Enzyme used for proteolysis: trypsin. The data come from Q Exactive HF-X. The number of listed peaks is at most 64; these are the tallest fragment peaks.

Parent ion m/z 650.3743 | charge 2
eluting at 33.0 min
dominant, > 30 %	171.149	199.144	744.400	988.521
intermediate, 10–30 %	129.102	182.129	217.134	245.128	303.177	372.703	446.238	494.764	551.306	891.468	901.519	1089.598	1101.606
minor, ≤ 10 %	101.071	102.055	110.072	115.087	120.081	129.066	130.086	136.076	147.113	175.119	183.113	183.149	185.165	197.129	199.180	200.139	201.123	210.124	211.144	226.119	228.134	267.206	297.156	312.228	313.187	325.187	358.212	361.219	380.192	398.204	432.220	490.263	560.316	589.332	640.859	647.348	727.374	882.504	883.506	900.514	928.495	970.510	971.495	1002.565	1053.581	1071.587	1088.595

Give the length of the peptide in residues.
The peptide has 11 residues.

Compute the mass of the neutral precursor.
The calculation (m/z − 1.00728) × 2 returns 1298.734 Da.

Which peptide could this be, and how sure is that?
  VVLPFPSKEQR (prob. 99%)

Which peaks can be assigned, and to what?
175.12	y1+
303.18	y2+
432.22	y3+
560.32	y4+
647.35	y5+
744.40	y6+
372.70	y6++
891.47	y7+
446.24	y7++
988.52	y8+
494.76	y8++
1101.61	y9+
551.31	y9++
199.14	b2+
312.23	b3+
727.37	y6-NH3+
970.51	y8-H2O+
971.50	y8-NH3+
171.15	a2+
183.15	int LP-CO
211.14	int LP
217.13	int PF-CO
245.13	int PF
313.19	int PSK
358.21	int LPF
101.07	immonium Q
102.06	immonium E
120.08	immonium F

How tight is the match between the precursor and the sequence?
Since the calculated m/z is 650.3746, the error works out to -0.5 ppm.

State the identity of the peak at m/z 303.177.
The identity of the m/z 303.177 peak is y2+: the last 2 residues (QR), charge 1+.

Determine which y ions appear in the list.
y1, y2, y3, y4, y5, y6, y7, y8 and y9.

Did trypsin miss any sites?
Missed cleavages: 1; C-terminal to K8.